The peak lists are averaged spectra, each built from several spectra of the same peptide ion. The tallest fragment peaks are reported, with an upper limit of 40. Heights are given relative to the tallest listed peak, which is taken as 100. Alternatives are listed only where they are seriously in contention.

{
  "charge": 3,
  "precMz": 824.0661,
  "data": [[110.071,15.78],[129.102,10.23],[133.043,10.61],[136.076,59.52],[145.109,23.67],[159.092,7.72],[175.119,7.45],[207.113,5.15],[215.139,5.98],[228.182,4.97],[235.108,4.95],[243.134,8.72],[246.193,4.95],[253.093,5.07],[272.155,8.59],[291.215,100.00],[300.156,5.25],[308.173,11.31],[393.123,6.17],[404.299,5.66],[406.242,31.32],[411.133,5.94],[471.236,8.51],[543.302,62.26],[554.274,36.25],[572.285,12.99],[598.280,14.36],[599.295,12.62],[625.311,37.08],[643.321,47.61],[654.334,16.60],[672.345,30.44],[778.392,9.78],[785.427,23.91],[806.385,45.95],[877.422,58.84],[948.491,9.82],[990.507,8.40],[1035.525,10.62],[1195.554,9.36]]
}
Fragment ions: {"291.215": "y_1", "406.242": "y_2", "543.302": "y_3", "272.155": "y_3^2", "672.345": "y_4", "785.427": "y_5", "948.491": "y_6", "1035.525": "y_7", "1195.554": "y_8", "598.280": "y_8^2", "308.173": "b_1", "471.236": "b_2", "572.285": "b_3", "643.321": "b_4", "806.385": "b_5", "877.422": "b_6", "990.507": "b_7", "654.334": "y_4-H2O", "554.274": "b_3-H2O", "625.311": "b_4-H2O", "778.392": "a_5", "207.113": "int. AY-CO", "215.139": "int. LE-CO", "235.108": "int. AY", "243.134": "int. LE", "253.093": "int. HD", "300.156": "int. LEG", "393.123": "int. C(+57.02)SY-H2O", "411.133": "int. C(+57.02)SY", "110.071": "Imm-H", "133.043": "Imm-C(cam)", "136.076": "Imm-Y", "145.109": "cleaved tag"}
Matches: {"(+144.10)-YYTAYALEGVC(+57.02)SYLEHDK(+144.10)": "very high, 99%"}
PTMs: an iTRAQ 4-plex tag on the N-terminus, carbamidomethylation on C11 and an iTRAQ 4-plex tag on K18
Molecular formula: C107[13C]6H164N24[15N]2O34S
Calculated mass: 2469.1766 Da
Backbone bonds with an ion: 15 of 17

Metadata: Source species: Plasmodium falciparum. MS2 fragmentation method: HCD.